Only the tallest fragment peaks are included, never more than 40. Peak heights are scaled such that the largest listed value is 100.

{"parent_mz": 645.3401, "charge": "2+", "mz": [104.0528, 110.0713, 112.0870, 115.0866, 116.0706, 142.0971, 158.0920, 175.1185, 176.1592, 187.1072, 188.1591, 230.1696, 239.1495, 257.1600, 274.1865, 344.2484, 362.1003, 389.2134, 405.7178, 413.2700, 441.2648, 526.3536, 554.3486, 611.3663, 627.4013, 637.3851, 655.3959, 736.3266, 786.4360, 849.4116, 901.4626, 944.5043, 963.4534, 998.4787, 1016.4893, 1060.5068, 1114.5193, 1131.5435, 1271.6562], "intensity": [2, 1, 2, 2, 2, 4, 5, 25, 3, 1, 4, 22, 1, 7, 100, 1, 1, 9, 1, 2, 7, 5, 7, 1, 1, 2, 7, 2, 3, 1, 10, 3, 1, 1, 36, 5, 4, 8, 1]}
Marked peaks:
| m/z | ion |
|---|---|
| 104.0528 | M immonium |
| 112.0870 | R-17 immonium |
| 158.0920 | y1-17 |
| 175.1185 | y1 |
| 230.1696 | tag ion |
| 257.1600 | y2-17 |
| 274.1865 | y2 |
| 362.1003 | int MDD |
| 389.2134 | y3 |
| 413.2700 | a2 |
| 441.2648 | b2 |
| 526.3536 | a3 |
| 554.3486 | b3 |
| 627.4013 | a4 |
| 637.3851 | b4-18 |
| 655.3959 | b4 |
| 736.3266 | y6 |
| 786.4360 | b5 |
| 849.4116 | y7 |
| 901.4626 | b6 |
| 963.4534 | y8 |
| 998.4787 | b7-18 |
| 1016.4893 | b7 |
Peptide matches: {"[+229.1629]-PNLTMDDVR": "99%"}
Elemental formula: C51[13C]4H93N14[15N]O18S; Error: +0.6 ppm; Share of listed intensity explained: 86%; Backbone bonds with an ion: 8 of 8; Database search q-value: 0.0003; Source protein: Uncharacterized protein (NEMVEDRAFT_v1g243450, A7S7W7); Protein's organism: Nematostella vectensis; Precursor neutral mass: 1288.666 Da; Residues whose order the peaks leave open: none

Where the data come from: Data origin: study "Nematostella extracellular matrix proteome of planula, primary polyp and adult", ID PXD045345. Source species: Nematostella vectensis. Sample details: material: decellularized mesoglea (extracellular matrix). Enzymatic digestion was performed using trypsin. Measurements were performed with Q Exactive as the instrument.